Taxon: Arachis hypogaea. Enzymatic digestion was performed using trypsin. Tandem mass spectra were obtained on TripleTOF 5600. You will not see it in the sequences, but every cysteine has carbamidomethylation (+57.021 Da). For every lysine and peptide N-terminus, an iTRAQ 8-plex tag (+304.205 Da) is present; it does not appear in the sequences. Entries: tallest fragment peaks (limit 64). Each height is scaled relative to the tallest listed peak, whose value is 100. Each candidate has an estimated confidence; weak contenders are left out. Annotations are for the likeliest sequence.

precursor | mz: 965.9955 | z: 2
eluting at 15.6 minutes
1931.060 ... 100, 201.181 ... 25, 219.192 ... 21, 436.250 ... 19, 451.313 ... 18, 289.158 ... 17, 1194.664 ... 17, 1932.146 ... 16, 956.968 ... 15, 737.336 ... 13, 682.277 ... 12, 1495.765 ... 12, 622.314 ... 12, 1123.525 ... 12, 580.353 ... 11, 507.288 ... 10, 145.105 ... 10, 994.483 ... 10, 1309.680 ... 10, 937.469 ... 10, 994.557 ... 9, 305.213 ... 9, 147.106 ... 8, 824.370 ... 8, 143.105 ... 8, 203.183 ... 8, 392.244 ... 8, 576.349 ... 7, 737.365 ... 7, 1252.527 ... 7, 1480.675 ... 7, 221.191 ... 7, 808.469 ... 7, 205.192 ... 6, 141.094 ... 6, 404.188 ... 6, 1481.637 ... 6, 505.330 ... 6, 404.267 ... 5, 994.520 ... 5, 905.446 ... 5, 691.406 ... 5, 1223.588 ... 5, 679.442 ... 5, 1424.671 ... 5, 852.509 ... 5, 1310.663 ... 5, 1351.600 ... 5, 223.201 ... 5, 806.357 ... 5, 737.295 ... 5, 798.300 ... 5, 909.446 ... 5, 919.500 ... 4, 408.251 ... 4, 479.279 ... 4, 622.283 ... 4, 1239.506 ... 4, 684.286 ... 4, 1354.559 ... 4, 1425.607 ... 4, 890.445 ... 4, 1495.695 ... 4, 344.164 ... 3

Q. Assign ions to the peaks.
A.
mz,ion
451.313,y1 +K
580.353,y2 +E
679.442,y3 +V
808.469,y4 +E
994.520,y6 +GE
1194.664,y8 +SI
1309.680,y9 +D
1495.765,y11 +AN[Deamidated]
436.250,b1 +M
507.288,b2 +A
622.314,b3 +N[Deamidated]
737.336,b4 +D
824.370,b5 +S
937.469,b6 +I
994.483,b7 +G
1123.525,b8 +E
1480.675,b11 +EVE
919.500,y5-18
806.357,b5-18
408.251,a1
305.213,cleaved tag

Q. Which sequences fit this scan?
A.
1. MAN[Deamidated]DSIGEEVEK (confidence 0.99)

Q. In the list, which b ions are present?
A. b1, b2, b3, b4, b5, b6, b7, b8 and b11.